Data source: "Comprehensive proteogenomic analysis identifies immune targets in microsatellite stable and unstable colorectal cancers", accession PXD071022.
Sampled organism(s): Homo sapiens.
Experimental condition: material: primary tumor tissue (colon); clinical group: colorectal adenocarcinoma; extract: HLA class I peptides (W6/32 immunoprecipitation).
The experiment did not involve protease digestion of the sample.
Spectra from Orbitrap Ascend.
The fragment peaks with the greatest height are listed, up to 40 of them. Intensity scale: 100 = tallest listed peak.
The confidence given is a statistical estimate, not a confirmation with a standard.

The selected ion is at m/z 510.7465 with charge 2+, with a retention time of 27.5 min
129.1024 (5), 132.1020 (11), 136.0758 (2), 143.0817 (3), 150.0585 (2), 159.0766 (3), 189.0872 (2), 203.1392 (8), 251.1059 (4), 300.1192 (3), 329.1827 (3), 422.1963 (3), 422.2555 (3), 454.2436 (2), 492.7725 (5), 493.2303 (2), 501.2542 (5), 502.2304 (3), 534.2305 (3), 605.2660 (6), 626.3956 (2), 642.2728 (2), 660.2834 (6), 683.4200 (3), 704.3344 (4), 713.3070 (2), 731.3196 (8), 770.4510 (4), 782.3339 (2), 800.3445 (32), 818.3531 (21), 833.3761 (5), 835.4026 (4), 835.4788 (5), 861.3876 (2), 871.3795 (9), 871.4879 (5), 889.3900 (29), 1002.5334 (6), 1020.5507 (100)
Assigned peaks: y1 (132.1020), int(AS) (159.0766), y2 (203.1392), b3 (329.1827), p-NH3 2+ (502.2304), b6-H2O (642.2728), b6 (660.2834), b7-H2O (713.3070), b7 (731.3196), b8-H2O (800.3445), b8 (818.3531), b9-H2O (871.3795), b9 (889.3900)
Potential peptides:
* KEASEDASAL (0.99)
Elemental formula: C41H69N11O19
Monoisotopic mass: 1019.4771 Da
Precursor error: +1.3 ppm
Intensity explained: 42%
Bonds covered: 5 of 9
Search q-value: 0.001
Protein's organism: Homo sapiens
Residues the ladder does not order: K1-A3, S4-D6